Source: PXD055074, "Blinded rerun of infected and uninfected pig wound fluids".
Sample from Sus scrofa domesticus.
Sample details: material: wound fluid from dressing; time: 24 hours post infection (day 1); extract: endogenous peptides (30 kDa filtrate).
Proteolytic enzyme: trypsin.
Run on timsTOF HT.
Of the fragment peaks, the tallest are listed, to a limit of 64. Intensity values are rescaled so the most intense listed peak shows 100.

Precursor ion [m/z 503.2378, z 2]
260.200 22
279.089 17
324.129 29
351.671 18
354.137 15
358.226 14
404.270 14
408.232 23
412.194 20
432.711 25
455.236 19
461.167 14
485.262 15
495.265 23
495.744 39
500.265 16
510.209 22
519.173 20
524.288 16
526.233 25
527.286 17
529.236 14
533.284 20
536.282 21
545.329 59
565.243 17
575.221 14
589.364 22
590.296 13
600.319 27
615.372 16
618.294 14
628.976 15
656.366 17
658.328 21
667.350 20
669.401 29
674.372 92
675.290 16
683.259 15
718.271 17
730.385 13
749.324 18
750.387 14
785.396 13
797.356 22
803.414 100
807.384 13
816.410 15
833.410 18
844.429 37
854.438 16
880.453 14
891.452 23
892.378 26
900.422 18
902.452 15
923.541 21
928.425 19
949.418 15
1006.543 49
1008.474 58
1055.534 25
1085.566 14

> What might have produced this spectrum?
DSEEGLDLK, probability 0.99

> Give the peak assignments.
260.200: y2
545.329: y5
656.366: y6-H2O
674.372: y6
785.396: y7-H2O
803.414: y7

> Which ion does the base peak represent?
For m/z 803.414, the assignment is y7: the last 7 residues (EEGLDLK), charge 1+.

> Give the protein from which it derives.
Fibrinogen alpha chain (A0A8D1JIP8), residues 663 to 671 (shared; other genes: 15).